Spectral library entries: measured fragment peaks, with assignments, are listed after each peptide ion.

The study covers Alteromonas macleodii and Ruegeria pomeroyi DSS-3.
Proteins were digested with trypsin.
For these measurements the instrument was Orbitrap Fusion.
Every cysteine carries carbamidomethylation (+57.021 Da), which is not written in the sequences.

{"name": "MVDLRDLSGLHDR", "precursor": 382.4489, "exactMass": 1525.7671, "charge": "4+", "mass": [158.101, 169.097, 171.113, 175.119, 181.096, 187.108, 199.107, 201.123, 203.121, 214.106, 215.102, 229.119, 231.116, 253.093, 253.166, 255.109, 270.648, 273.119, 290.145, 293.172, 299.159, 313.234, 342.670, 342.712, 368.192, 370.449, 385.219, 394.551, 410.178, 427.205, 432.892, 464.264, 465.917, 469.246, 470.310, 498.301, 500.245, 526.270, 534.780, 540.288, 563.333, 567.322, 585.338, 591.323, 597.310, 599.316, 613.329, 614.359, 640.325, 642.358, 648.835, 664.375, 666.336, 684.336, 700.359, 727.452, 755.438, 757.382, 828.448, 842.472, 856.455, 866.431, 870.464, 941.536], "RelativeIntensity": [317, 48, 125, 868, 66, 65, 65, 212, 498, 824, 72, 49, 52, 131, 72, 52, 90, 65, 517, 68, 118, 52, 106, 71, 61, 65, 218, 385, 110, 1000, 114, 101, 141, 49, 50, 49, 195, 83, 50, 139, 130, 46, 108, 338, 334, 124, 85, 68, 73, 221, 419, 151, 45, 205, 45, 96, 81, 198, 46, 73, 138, 55, 47, 45], "ann": ["", "", "internal GL", "y1", "", "internal VD-CO", "", "internal LS", "a2", "y3 2+", "internal VD", "internal DL", "b2", "internal HD", "", "", "y4 2+", "y2-NH3", "y2", "", "y5 2+", "", "", "", "", "", "internal DLR", "y10 3+", "y3-NH3", "y3", "y11 3+", "", "y12 3+", "", "", "internal LRDL", "internal DLRD", "y9-NH3 2+", "y9 2+", "y4", "", "", "", "y10 2+", "y5", "", "", "", "y11-NH3 2+", "", "y11 2+", "", "y6-H2O", "y6", "", "", "", "", "", "", "", "", "", ""]}
Confidence in the match: very strong

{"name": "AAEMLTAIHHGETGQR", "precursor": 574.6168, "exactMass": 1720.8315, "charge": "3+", "mass": [155.081, 157.133, 158.092, 159.076, 161.092, 167.081, 173.092, 175.119, 185.091, 185.128, 197.128, 200.139, 201.087, 212.103, 217.137, 229.130, 233.095, 235.119, 246.156, 253.166, 258.144, 260.124, 261.090, 268.165, 272.124, 275.125, 360.199, 387.198, 392.688, 423.234, 443.699, 461.211, 461.718, 517.760, 546.259, 553.278, 565.816, 603.801, 607.320, 619.245, 625.375, 647.309, 660.343, 706.288, 725.863, 726.366, 732.331, 736.358, 760.367, 781.381, 784.368, 790.394, 790.885, 803.366, 835.448, 873.485, 877.451, 901.488, 902.491, 921.426, 950.456, 989.432, 990.417, 1034.512], "RelativeIntensity": [117, 142, 132, 108, 122, 137, 209, 629, 138, 136, 116, 121, 311, 129, 136, 118, 175, 174, 820, 241, 108, 225, 164, 169, 681, 149, 192, 107, 326, 125, 221, 458, 318, 156, 143, 264, 107, 607, 117, 123, 118, 803, 583, 155, 271, 303, 333, 191, 137, 109, 1000, 151, 162, 319, 160, 129, 210, 277, 302, 621, 485, 285, 148, 178], "ann": ["internal TA-H2O", "internal AI-CO", "y1-NH3", "internal TG", "", "", "internal TA", "y1", "", "internal AI", "", "", "internal AE", "", "", "", "internal EM-CO", "", "", "", "", "", "internal EM", "", "b3", "internal HH", "y3", "", "y7 2+", "internal TAIH", "", "", "", "y9 2+", "", "y10 2+", "", "y11 2+", "", "", "", "y6", "y12 2+", "", "y13 2+", "y13 2+ 13C", "", "", "", "y14-H2O 2+", "y7", "", "", "", "", "", "", "", "", "y8", "", "", "", "y9"]}
Confidence in the match: very strong